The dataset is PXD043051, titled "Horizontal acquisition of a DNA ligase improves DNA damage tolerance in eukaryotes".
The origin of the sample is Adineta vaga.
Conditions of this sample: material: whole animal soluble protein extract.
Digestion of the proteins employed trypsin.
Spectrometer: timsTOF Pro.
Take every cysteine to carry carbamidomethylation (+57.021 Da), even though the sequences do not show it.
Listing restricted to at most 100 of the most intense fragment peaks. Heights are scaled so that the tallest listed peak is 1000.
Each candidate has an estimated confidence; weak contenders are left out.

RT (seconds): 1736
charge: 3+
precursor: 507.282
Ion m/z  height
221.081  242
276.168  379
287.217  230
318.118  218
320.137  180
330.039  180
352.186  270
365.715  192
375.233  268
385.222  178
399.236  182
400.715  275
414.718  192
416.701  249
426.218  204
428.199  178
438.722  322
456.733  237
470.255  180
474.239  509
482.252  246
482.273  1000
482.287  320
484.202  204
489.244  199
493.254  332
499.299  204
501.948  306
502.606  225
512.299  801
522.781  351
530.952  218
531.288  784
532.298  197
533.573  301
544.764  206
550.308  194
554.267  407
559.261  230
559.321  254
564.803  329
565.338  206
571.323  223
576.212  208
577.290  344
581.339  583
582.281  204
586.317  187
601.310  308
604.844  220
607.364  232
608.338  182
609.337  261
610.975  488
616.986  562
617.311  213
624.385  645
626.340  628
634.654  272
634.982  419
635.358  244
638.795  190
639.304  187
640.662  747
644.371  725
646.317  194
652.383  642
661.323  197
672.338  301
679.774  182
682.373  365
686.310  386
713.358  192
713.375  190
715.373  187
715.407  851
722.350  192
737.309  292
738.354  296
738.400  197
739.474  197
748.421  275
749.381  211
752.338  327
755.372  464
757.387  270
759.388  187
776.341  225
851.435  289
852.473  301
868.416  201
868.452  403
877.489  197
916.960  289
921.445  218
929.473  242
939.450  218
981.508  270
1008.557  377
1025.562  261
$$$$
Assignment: RPLDVALENHVTR (high, 99%)
Modifications: none | Calculated monoisotopic mass: 1518.8267 Da | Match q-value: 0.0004 | Precursor neutral mass: 1518.824 Da
Matched peaks: 276.168 is y2, 375.233 is y3, 512.299 is y4, 626.340 is y5, 755.372 is y6, 868.452 is y7, 470.255 is y8^2+, 577.290 is y10^2+, 682.373 is y12^2+, 482.273 is b4, 581.339 is b5, 652.383 is b6, 1008.557 is b9, 608.338 is y5-H2O, 738.354 is y6-NH3, 851.435 is y7-NH3, 426.218 is y7-NH3^2+, 635.358 is b6-NH3, 748.421 is b7-NH3, 877.489 is b8-NH3, 564.803 is b10-NH3^2+, 624.385 is a6